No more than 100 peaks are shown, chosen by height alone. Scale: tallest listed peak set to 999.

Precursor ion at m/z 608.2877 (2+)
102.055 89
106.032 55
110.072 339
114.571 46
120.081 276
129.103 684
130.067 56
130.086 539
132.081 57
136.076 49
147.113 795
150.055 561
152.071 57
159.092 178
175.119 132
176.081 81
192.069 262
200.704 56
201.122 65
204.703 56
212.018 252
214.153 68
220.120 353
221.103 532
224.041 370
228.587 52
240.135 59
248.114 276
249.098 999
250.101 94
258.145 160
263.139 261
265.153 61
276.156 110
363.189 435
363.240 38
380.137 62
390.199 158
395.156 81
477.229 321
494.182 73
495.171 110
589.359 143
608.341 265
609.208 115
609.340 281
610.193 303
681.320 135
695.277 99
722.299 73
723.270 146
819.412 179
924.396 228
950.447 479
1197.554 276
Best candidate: QHMDDLLSEK
Match confidence: very high, 99%
Other candidates: none in contention
Elemental formula: C50H82N14O19S | Theoretical neutral mass: 1214.5601 Da | Share of listed intensity explained: 51% | Bonds covered: 6 of 9 | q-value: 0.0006 | Source protein: Regulatory protein RapG (rapG, O32294) | Protein positions: 311-320 | Taxon: Bacillus subtilis | Precursor neutral mass: 1214.561 Da | Residues the ladder does not order: Q1-H2
Fragment assignments:
249.098: b2-NH3
147.113: y1
129.103: y1-H2O
130.086: y1-NH3
950.447: y8
363.189: y3
110.072: immonium H
610.193: b5-NH3
248.114: b2-H2O
819.412: y7
258.145: y2-H2O
723.270: b6-NH3
589.359: y5
276.156: y2
495.171: b4-NH3
250.101: b2-NH3 isotope
102.055: immonium E
722.299: b6-H2O
494.182: b4-H2O
201.122: LS internal
380.137: b3-NH3

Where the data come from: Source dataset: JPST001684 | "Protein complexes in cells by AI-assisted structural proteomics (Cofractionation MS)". In terms of species, the sample is from Bacillus subtilis subsp. subtilis str. 168. Conditions of this sample: strain: 168. The proteins underwent trypsin digestion. Spectra from Q Exactive.